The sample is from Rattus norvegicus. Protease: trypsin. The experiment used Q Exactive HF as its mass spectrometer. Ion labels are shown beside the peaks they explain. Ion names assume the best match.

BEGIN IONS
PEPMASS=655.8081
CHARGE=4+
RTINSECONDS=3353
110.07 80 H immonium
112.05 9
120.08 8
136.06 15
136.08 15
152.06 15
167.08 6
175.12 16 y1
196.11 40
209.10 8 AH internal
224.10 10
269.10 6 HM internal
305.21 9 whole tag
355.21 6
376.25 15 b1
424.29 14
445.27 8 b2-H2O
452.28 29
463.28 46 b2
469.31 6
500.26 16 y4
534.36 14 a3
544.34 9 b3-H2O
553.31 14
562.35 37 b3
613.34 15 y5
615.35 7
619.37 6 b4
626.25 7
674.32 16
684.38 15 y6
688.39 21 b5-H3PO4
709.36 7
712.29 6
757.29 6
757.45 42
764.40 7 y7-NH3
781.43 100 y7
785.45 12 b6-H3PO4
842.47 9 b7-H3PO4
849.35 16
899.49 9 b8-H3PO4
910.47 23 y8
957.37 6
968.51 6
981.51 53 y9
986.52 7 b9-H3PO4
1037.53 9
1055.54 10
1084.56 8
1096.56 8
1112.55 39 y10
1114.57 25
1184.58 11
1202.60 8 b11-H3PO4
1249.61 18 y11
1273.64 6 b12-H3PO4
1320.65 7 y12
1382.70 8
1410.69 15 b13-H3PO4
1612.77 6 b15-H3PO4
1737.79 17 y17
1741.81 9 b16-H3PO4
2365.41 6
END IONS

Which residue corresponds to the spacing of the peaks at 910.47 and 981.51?
The gap equals 71.04 and corresponds to alanine (A), which has a residue mass of 71.04.

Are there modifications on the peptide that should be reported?
Yes, it has a TMTpro tag on the N-terminus and phosphorylation on S5.

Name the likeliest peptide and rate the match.
  [+304.2071]-ASVGS[+79.9663]PGGSSEAHMAEPALSTHR (confidence 99%)